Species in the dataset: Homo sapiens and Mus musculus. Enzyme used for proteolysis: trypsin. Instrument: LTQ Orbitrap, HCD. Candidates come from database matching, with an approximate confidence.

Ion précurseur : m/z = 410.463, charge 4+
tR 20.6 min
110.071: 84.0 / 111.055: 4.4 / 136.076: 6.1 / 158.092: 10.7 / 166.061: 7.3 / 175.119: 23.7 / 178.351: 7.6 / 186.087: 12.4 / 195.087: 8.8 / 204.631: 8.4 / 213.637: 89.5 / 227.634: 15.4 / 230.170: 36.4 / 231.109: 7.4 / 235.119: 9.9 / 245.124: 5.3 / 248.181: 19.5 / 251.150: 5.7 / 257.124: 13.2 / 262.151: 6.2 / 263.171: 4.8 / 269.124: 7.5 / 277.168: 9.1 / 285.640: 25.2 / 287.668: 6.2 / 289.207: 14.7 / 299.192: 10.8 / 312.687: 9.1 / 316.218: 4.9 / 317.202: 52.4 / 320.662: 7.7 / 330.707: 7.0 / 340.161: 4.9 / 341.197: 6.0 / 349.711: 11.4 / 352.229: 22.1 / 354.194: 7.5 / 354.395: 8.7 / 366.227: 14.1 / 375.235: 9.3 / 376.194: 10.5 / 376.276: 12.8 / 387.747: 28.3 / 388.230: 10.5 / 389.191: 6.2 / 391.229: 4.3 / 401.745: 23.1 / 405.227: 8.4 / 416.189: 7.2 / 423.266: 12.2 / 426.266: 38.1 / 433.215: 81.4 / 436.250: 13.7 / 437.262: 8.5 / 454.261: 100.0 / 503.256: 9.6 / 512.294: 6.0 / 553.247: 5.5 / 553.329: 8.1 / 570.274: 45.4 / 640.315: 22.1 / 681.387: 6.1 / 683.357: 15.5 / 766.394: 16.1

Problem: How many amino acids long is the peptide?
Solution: Residues: 14.

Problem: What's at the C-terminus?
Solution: R (arginine).

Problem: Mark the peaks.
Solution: y1 +R at 175.119, y2 +S at 262.151, y4 +GG at 376.194, y5 +G at 433.215, y6 +H at 570.274, y6^2+ at 285.640, y7 +L at 683.357, b1 +(tmt)-S at 317.202, b2 +H at 454.261, b2^2+ at 227.634, b3 +V at 553.329, b3^2+ at 277.168, b4^2+ +A at 312.687, b5 +G at 681.387, b5^2+ at 341.197, b6^2+ +Q at 405.227, y1-NH3 at 158.092, y2-NH3 at 245.124, y5-NH3 at 416.189, y6-NH3 at 553.247, y8-CH4SO at 766.394, b2-H2O at 436.250, a1 at 289.207, a2 at 426.266, int. GQ at 186.087, int. HG at 195.087, int. LH at 251.150, int. AGQ at 257.124, imm(H) at 110.071, tag ion at 230.170

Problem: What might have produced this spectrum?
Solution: (tmt)-SHVAGQM(ox)LHGGGSR
Reliability: almost certain, 99%
Other contenders: none close

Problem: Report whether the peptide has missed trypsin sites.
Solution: None were missed.

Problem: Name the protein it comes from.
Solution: Carnitine O-acetyltransferase (CRAT, P43155, Homo sapiens), residues 302 to 315.